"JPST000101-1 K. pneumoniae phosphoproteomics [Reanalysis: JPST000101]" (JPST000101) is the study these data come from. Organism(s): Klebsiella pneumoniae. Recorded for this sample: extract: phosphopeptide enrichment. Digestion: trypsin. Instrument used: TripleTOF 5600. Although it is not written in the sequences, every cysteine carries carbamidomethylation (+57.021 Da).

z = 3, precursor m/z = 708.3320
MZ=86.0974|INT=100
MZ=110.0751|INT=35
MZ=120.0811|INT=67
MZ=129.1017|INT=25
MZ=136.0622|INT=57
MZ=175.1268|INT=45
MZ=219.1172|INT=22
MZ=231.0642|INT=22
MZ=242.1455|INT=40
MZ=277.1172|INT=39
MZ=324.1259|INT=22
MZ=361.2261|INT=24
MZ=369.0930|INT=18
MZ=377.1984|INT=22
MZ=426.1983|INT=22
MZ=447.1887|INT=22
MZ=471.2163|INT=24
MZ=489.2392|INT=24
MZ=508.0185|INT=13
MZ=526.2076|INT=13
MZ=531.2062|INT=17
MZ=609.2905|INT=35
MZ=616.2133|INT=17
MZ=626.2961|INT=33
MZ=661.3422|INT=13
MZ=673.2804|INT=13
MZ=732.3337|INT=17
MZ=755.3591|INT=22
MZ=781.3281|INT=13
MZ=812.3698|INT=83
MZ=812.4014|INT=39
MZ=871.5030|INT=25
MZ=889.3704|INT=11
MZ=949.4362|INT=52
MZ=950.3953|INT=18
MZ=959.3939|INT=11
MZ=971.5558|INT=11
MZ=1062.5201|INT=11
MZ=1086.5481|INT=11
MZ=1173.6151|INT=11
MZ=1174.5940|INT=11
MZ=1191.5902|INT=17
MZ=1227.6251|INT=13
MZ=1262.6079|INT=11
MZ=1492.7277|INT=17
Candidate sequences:
  IGAFEIDDAELHGEHQGER: high
PTMs: none | Formula: C90H135N27O33 | Precursor mass error: +1.2 ppm | Backbone bonds with an ion: 8 of 18 | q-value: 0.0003 | Neutral mass: 2121.974 Da
What each peak is: L/I immonium 86.0974, F immonium 120.0811, b3 242.1455, y4 489.2392, y5 626.2961, y6 755.3591, y7 812.3698, y8 949.4362, y9 1062.5201, y11 1262.6079